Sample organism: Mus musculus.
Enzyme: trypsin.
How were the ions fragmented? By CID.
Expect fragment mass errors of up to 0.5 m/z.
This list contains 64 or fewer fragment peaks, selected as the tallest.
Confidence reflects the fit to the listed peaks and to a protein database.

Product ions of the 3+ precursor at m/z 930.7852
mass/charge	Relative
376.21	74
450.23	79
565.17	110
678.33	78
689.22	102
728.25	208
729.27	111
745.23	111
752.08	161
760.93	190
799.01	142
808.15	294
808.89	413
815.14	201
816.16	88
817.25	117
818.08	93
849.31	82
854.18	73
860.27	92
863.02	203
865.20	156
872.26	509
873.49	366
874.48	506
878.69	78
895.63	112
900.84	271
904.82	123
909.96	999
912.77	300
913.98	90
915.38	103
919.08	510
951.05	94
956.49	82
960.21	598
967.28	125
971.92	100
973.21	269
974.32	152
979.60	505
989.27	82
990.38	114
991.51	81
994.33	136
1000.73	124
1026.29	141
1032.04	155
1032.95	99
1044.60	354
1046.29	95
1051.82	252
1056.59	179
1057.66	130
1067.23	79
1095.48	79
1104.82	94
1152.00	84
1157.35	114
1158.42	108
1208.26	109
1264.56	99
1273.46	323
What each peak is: 376.21 (y3-NH3); 450.23 (y4); 565.17 (y5); 728.25 (y6); 729.27 (y6 iso1); 745.23 (b5); 760.93 (b12++); 815.14 (y7); 816.16 (y7 iso1); 817.25 (b13++); 854.18 (y8-H2O); 860.27 (b6); 872.26 (y8); 951.05 (b16-H2O++); 960.21 (b16++); 973.21 (y9); 974.32 (y9 iso1); 979.60 (b17-H2O++); 1026.29 (y10-H2O); 1032.04 (b18++); 1044.60 (y10); 1046.29 (b7); 1157.35 (y11); 1273.46 (b22++)
First choice: (tmt)-DVTSLDWNSDGTLLATGSYDGFAR - 0.99
Mods: a TMT 6/10/11-plex tag on the N-terminus
Calculated monoisotopic mass: 2789.3347 Da
Matched intensity: 39%
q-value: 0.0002
Precursor neutral mass: 2789.334 Da